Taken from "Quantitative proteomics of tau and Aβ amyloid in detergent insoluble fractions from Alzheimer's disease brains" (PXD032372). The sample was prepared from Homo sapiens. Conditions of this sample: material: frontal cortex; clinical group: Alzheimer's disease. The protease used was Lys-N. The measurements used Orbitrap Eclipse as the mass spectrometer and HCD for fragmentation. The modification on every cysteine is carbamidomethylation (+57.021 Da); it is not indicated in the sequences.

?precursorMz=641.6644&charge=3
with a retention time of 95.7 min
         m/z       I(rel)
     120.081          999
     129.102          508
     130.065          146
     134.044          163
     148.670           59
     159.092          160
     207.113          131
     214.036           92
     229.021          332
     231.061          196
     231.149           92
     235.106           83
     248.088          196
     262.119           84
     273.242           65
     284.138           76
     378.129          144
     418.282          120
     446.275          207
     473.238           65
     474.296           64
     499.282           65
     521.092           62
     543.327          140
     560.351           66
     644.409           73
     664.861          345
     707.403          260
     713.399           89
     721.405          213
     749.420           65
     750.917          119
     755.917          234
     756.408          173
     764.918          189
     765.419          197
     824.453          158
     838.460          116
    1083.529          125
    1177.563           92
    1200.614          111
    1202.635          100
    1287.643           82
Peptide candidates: {"KIGFPWSEIRNISFND": "99%"}
Error: +1.4 ppm
Bonds covered: 8 of 15
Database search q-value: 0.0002
Observed mass: 1921.971 Da
Order not fixed by the main ion series: K1-F4, W6-E8, I9-N11
Assignments: immonium F = 120.081 | y1 = 134.044 | immonium W = 159.092 | internal SF-CO = 207.113 | y2-NH3 = 231.061 | internal SF = 235.106 | y2 = 248.088 | internal FN = 262.119 | internal PW = 284.138 | y3-NH3 = 378.129 | a4 = 418.282 | b4 = 446.275 | b8++ = 473.238 | b5 = 543.327 | b11++ = 664.861 | b12++ = 721.405 | b13-H2O++ = 755.917 | b13-NH3++ = 756.408 | b13++ = 764.918 | b13++ M+1 = 765.419 | b14++ = 838.460 | y10-NH3 = 1177.563